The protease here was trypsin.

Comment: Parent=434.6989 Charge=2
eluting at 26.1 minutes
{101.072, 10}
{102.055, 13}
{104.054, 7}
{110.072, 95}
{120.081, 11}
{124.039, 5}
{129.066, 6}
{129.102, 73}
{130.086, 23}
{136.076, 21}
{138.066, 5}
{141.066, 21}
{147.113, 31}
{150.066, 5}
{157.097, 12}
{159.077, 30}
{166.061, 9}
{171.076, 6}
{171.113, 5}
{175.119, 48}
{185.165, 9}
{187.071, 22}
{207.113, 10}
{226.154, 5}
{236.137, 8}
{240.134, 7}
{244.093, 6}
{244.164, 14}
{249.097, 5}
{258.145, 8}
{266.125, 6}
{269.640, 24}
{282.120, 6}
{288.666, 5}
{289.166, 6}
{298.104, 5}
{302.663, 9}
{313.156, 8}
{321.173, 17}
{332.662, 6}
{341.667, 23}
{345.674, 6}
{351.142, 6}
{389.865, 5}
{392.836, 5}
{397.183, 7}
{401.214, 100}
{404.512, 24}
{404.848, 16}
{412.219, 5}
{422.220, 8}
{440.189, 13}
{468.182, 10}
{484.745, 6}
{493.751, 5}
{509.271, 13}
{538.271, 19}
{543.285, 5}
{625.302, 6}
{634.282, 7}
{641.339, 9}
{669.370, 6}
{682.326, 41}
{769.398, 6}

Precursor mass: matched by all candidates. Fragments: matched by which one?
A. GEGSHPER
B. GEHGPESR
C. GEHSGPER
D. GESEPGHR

GEGSHPER, listed as A.

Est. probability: 0.95
Annotated peaks:
401.21	y3
110.07	imm(H)
175.12	y1
682.33	y6
159.08	a2
269.64	y4++
341.67	y6++
187.07	b2
538.27	y4
102.06	imm(E)
440.19	a5
468.18	b5
313.16	y5++
397.18	y7-H2O++
625.30	y5
332.66	y6-H2O++
282.12	GSH internal
244.09	b3